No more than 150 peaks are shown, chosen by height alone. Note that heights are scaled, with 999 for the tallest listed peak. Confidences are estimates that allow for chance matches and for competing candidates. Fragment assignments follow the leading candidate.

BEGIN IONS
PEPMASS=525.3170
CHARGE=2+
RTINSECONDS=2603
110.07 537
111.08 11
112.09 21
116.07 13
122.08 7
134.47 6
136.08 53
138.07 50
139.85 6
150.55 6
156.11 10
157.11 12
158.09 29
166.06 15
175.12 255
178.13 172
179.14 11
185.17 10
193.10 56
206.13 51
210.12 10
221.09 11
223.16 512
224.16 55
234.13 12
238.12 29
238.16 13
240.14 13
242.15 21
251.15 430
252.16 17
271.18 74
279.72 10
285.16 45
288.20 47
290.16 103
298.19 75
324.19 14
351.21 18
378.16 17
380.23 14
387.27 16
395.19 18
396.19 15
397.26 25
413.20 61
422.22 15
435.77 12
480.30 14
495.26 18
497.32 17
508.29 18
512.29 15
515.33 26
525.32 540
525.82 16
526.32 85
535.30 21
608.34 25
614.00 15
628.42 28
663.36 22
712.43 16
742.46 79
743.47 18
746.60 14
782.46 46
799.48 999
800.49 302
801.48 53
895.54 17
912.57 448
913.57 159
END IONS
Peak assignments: 175.12: y1, 288.20: y2, 387.27: y3, 515.33: y4, 628.42: y5, 742.46: y6, 799.48: y7, 912.57: y8, 251.15: b2, 422.22: b4, 535.30: b5, 663.36: b6, 157.11: y1-18, 158.09: y1-17, 271.18: y2-17, 497.32: y4-18, 782.46: y7-17, 895.54: y8-17, 290.16: b3-18, 223.16: a2, 525.32: p^2+, 242.15: int(LQ), 285.16: int(LGN), 110.07: imm(H), 112.09: imm(R-17), 111.08: imm(H) isotope, 224.16: a2 isotope, 252.16: b2 isotope, 525.82: p^2+ isotope, 743.47: y6 isotope, 800.49: y7 isotope, 801.48: y7 2nd isotope, 913.57: y8 isotope
Peptide: HLGNLQVLR
Estimated confidence: high, 99%
Calculated monoisotopic mass: 1048.6142 Da; Protein's organism: Homo sapiens; Measured neutral mass: 1048.619 Da; Residues whose order the peaks leave open: none

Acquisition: This one is from Homo sapiens. Fragmentation was done with HCD.